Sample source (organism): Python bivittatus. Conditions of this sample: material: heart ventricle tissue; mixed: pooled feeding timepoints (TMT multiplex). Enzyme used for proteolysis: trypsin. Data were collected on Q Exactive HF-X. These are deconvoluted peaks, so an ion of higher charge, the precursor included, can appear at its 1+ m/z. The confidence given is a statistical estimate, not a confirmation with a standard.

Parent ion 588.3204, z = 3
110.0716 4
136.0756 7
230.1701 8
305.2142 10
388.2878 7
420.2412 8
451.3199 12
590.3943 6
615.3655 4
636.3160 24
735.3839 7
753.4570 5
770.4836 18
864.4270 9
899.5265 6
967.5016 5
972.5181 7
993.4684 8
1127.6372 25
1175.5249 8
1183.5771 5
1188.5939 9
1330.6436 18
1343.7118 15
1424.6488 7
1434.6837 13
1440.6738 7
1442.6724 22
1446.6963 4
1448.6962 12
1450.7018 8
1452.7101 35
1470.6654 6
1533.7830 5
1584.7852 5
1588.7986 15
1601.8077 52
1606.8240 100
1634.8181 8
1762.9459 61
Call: [TMTpro]-DTDVEEYRK[TMTpro], 0.99
Modifications: a TMTpro tag on the N-terminus and a TMTpro tag on K9
Error: -0.0 ppm
Matched intensity: 37%
Bond coverage: 6 of 8
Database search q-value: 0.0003
Protein: Nucleoprotein TPR (TPR, A0A9F2WJ05)
Position in protein: 1350-1358
Neutral mass: 1761.939 Da
Order not shown by the fragments: T2-D3, Y7-R8
Labelled peaks: 136.08 [Imm-Y], 305.21 [cleaved tag], 420.24 [b1], 451.32 [y1], 590.39 [y2-NH3], 636.32 [b3], 735.38 [b4], 753.46 [y3-NH3], 770.48 [y3], 864.43 [b5], 899.53 [y4], 993.47 [b6], 1127.64 [y6], 1343.71 [y8], 1762.95 [p]